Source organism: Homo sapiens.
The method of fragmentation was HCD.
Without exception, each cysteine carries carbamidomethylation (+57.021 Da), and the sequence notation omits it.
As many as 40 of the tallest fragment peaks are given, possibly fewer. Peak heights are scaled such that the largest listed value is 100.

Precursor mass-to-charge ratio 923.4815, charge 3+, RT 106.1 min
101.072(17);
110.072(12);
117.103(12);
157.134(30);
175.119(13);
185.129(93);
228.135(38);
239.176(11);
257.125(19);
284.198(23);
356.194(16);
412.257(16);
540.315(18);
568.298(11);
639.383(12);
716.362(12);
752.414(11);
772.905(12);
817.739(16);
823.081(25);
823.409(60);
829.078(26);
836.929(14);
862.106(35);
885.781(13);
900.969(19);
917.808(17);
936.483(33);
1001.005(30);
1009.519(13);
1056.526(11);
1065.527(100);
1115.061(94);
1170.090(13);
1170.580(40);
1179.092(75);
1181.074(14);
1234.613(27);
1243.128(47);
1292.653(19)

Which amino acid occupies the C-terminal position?
That is arginine (R).

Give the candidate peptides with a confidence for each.
LAVQQVEEAQQLREHQEALHQQR (very strong, 99%)

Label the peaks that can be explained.
101.072 [imm(Q)], 110.072 [imm(H)], 157.134 [a2], 175.119 [y1], 185.129 [b2], 228.135 [internal VQ], 257.125 [internal QQ], 284.198 [b3], 356.194 [internal VQQ], 412.257 [b4], 540.315 [b5], 568.298 [y4], 639.383 [b6], 716.362 [y11 2+], 752.414 [y6], 772.905 [y12 2+], 829.078 [y20 3+], 836.929 [y13 2+], 862.106 [y21 3+], 885.781 [y22 3+], 900.969 [y14 2+], 917.808 [p-NH3 3+], 936.483 [y15 2+], 1001.005 [y16 2+], 1009.519 [y8], 1056.526 [y17-H2O 2+], 1065.527 [y17 2+], 1115.061 [y18 2+], 1170.090 [y19-H2O 2+], 1170.580 [y19-NH3 2+], 1179.092 [y19 2+], 1234.613 [y20-NH3 2+], 1243.128 [y20 2+], 1292.653 [y21 2+]